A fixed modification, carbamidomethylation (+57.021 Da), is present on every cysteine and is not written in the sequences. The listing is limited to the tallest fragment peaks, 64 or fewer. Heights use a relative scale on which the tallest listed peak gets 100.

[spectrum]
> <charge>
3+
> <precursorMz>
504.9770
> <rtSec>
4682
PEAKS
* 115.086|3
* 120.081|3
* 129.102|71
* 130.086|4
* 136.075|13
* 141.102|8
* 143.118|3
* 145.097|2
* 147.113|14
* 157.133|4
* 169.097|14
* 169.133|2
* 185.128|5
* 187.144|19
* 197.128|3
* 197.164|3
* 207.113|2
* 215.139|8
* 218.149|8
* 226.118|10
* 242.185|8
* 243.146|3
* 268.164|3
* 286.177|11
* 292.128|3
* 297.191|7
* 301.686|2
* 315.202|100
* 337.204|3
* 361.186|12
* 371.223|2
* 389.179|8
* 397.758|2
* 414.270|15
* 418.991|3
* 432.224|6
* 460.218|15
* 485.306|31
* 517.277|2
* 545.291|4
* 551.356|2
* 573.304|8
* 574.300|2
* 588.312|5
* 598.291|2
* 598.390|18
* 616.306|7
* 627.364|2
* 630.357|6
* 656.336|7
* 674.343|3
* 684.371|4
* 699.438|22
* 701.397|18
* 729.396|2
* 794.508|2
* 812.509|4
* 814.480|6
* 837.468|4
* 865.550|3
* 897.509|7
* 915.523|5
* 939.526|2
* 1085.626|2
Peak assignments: 147.113 is y1+ +K, 218.149 is y2+ +A, 315.202 is y3+ +P, 414.270 is y4+ +V, 485.306 is y5+ +A, 598.390 is y6+ +I, 699.438 is y7+ +T, 242.185 is b2+ +LK, 630.357 is b6+, 701.397 is b7+ +A, 814.480 is b8+ +L, 915.523 is b9+ +T, 129.102 is y1-H2O+, 130.086 is y1-NH3+, 297.191 is y3-H2O+, 794.508 is y8-H2O+, 397.758 is y8-H2O++, 865.550 is y9-H2O+, 1085.626 is y11-H2O+, 627.364 is y13-H2O++, 197.128 is b4-NH3++, 684.371 is b7-NH3+, 897.509 is b9-H2O+, 141.102 is int(PA-CO), 157.133 is int(AL-CO), 169.097 is int(PA), 185.128 is int(AL), 187.144 is int(LT-CO), 215.139 is int(LT), 226.118 is int(PAG), 268.164 is int(AVP), 286.177 is int(ALT), 292.128 is int(AGY), 389.179 is int(PAGY), 460.218 is int(PAGYA), 573.304 is int(PAGYAL), 136.075 is immonium Y
Peptide matches:
- LKPAGYALTIAVPAK: confident
PTMs: none
Molecular formula: C72H121N17O18
Theoretical neutral mass: 1511.9076 Da
Explained intensity: 83%
Bonds covered: 10 of 14
Organism: Bacillus atrophaeus
Measured neutral mass: 1511.909 Da

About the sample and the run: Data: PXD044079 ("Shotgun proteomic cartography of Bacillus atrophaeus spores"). The sample is from Bacillus atrophaeus ATCC 9372. Shotgun proteomics was used to catalogue the proteome of Bacillus atrophaeus spores, a biological indicator used to test decontamination procedures. Four spore protein samples were analysed. Recorded for this sample: strain: ATCC 9372; material: spores; extract: SDS-PAGE single band, trypsin digest. The protease here was trypsin. Recorded on Q Exactive HF.